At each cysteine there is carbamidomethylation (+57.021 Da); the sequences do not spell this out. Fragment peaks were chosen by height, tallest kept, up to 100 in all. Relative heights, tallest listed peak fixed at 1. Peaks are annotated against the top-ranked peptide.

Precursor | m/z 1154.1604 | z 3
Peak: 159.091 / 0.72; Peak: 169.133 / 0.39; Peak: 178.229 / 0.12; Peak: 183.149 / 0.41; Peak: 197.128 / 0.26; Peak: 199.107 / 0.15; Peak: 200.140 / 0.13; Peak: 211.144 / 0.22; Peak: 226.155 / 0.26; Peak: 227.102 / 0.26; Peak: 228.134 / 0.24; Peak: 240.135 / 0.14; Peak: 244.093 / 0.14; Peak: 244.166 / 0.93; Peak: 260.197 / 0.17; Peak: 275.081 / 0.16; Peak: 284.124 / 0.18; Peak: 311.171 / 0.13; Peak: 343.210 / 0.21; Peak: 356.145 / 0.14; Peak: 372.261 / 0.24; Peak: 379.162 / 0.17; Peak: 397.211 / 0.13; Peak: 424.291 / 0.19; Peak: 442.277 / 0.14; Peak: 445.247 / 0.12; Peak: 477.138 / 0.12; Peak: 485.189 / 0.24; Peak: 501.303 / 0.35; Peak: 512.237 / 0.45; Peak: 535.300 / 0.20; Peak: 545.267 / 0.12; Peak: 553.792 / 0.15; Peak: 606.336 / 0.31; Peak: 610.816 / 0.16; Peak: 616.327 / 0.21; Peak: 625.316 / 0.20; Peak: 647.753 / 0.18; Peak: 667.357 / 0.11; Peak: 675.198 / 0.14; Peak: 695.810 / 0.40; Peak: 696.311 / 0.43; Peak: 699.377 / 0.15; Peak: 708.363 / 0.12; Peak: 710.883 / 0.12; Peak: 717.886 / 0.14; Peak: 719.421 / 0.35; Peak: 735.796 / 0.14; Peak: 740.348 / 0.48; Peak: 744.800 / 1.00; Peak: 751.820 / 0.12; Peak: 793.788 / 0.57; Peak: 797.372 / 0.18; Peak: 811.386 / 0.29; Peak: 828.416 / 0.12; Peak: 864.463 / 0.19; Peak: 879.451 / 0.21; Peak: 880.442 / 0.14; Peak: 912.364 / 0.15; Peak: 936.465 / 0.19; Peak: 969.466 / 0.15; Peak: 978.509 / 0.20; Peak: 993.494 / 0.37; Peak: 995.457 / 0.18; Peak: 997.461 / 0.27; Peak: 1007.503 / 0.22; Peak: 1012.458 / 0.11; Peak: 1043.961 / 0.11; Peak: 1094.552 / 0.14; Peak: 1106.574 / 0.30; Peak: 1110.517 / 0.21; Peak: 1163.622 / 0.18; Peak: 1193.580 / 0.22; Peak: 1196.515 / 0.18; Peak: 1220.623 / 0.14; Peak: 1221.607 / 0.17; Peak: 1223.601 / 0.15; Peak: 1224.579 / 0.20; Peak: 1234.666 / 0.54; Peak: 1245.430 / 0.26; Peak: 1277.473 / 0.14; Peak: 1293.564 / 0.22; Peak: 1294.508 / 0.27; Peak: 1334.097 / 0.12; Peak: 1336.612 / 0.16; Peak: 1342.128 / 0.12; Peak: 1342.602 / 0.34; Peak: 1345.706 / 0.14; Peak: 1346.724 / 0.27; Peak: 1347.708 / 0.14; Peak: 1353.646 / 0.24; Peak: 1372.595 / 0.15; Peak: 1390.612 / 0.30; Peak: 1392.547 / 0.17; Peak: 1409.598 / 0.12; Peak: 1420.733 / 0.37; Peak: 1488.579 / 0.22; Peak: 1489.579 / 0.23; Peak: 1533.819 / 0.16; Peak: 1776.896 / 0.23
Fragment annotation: 244.166 is y2 +PK, 372.261 is y3 +K, 501.303 is y4 +E, 616.327 is y5 +D, 912.364 is y7 +S(ph)E, 424.291 is b4, 1163.622 is b11, 1234.666 is b12 +A, 1420.733 is b13 +W, 710.883 is b13 2+, 1533.819 is b14 +I, 1776.896 is b16 +NE, 226.155 is y2-H2O, 793.788 is y13-H3PO4 2+, 211.144 is b2-NH3, 880.442 is b16-NH3 2+, 284.124 is PEG internal, 477.138 is PPS(ph)D internal, 512.237 is PEGLD internal, 625.316 is PEGLDL internal, 159.091 is immonium W
Ranking:
* KVPVPEGLDLDAWINEPPS(ph)DS(ph)ES(ph)EDEKPK	80%
Neutral mass: 3459.459 Da

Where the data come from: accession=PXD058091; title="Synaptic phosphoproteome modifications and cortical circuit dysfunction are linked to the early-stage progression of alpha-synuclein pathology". In terms of species, the sample is from Mus musculus. Sample details: strain: C57; material: sensorimotor cortex homogenate; treatment: monomeric alpha-synuclein (control); time: 3 months post-injection; extract: phosphopeptide enrichment (PolyMAC). Digest: trypsin. Fragmentation was carried out by HCD, with Orbitrap Fusion Lumos as the instrument.